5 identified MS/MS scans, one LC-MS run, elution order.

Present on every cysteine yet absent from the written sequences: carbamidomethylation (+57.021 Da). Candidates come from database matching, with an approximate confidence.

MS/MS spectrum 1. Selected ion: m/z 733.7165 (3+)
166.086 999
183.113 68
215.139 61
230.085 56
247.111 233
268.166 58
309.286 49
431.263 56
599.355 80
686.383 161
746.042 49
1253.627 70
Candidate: VM(+15.99)ATLLDSVTTDHISPAGNIK
Estimated confidence: probable
Modified residues: oxidation on M2
Monoisotopic mass: 2198.1253 Da
Bonds covered: 4 of 20
Precursor neutral mass: 2198.128 Da
Order not fixed by the main ion series: V1-M2, A3-I14, P16-A17, G18-K21
What each peak is: 183.113 [b2-CH4SO], 247.111 [b2], 431.263 [y4], 599.355 [y6], 686.383 [y7]

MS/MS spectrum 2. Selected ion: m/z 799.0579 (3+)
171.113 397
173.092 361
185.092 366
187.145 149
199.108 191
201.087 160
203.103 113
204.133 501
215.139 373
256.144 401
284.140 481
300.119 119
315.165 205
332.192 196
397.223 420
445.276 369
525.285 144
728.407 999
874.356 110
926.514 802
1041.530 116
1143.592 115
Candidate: AEGTNGSQFFITTDPTPWLQGK
Estimated confidence: probable
Modified residues: none
Monoisotopic mass: 2394.1492 Da
Bonds covered: 7 of 21
Source protein: Peptidyl-prolyl cis-trans isomerase (DC432_03995, A0A2T7WUV7)
Precursor neutral mass: 2394.152 Da
Order not fixed by the main ion series: A1-E2, G3-T13, P15-T16, P17-W18, G21-K22
What each peak is: 171.113 [internal PT-CO], 173.092 [a2], 185.092 [internal TT-H2O], 187.145 [internal IT-CO], 199.108 [internal PT], 201.087 [b2], 203.103 [internal TT], 204.133 [y2], 215.139 [internal IT], 256.144 [internal PW-CO], 284.140 [internal PW], 315.165 [y3-NH3], 332.192 [y3], 397.223 [internal PWL], 445.276 [y4], 525.285 [internal PWLQ], 728.407 [y6], 926.514 [y8], 1041.530 [y9]

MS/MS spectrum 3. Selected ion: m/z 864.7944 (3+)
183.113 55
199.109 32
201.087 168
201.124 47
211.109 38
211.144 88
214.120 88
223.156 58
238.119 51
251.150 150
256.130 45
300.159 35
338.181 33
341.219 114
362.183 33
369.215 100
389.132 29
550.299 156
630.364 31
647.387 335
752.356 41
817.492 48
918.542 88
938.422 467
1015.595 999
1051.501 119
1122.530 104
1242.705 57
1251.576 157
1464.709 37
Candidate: HLEGISDADIAEVNIPTGIPLVYR
Estimated confidence: confident
Modified residues: none
Monoisotopic mass: 2591.3595 Da
Bonds covered: 14 of 23
Precursor neutral mass: 2591.361 Da
Order not fixed by the main ion series: H1-L2, E3-I5, S6-D7, A8-D9, G18-I19, P20-V22, Y23-R24
What each peak is: 183.113 [internal IS-H2O], 199.109 [internal PT], 201.087 [internal AE], 201.124 [internal IS], 211.144 [internal IP], 214.120 [internal VN], 223.156 [a2], 238.119 [internal PTG-H2O], 251.150 [b2], 256.130 [internal PTG], 338.181 [y2], 362.183 [b3-H2O], 369.215 [internal IPTG], 389.132 [internal SDAD], 550.299 [b5], 630.364 [y5-NH3], 647.387 [y5], 752.356 [b7], 817.492 [y7], 918.542 [y8], 938.422 [b9], 1015.595 [y9], 1051.501 [b10], 1122.530 [b11], 1242.705 [y11], 1251.576 [b12], 1464.709 [b14]

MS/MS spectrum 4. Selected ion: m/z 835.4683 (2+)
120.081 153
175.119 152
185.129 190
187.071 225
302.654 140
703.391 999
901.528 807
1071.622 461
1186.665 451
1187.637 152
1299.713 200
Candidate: ALGELDGIVVPGGFGIR
Estimated confidence: probable
Modified residues: none
Monoisotopic mass: 1668.9199 Da
Bonds covered: 5 of 16
Precursor neutral mass: 1668.922 Da
Order not fixed by the main ion series: A1-L2, G3-L5, D6-I8, P11-I16
What each peak is: 120.081 [imm. F], 175.119 [y1], 185.129 [b2], 187.071 [internal GE], 703.391 [y7], 901.528 [y9], 1186.665 [y12]

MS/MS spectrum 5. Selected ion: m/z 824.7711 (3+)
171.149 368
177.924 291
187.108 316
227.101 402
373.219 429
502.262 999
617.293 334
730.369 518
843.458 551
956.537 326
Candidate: VVLSQWLYSDPEVLILDEPTR
Estimated confidence: probable
Modified residues: none
Monoisotopic mass: 2471.2948 Da
Bonds covered: 6 of 20
Source protein: Xylose ABC transporter ATP-binding protein (xylG_1, A0A4Y3QID6)
Precursor neutral mass: 2471.291 Da
Order not fixed by the main ion series: V1-V13, P19-R21
What each peak is: 171.149 [a2], 227.101 [internal PE], 373.219 [y3], 502.262 [y4], 617.293 [y5], 730.369 [y6], 843.458 [y7], 956.537 [y8]

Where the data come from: The sample derives from Microbacterium sp. LEw-1055. Sample details: strain: Viu22. The proteins were cleaved with trypsin. Recorded on Q Exactive HF.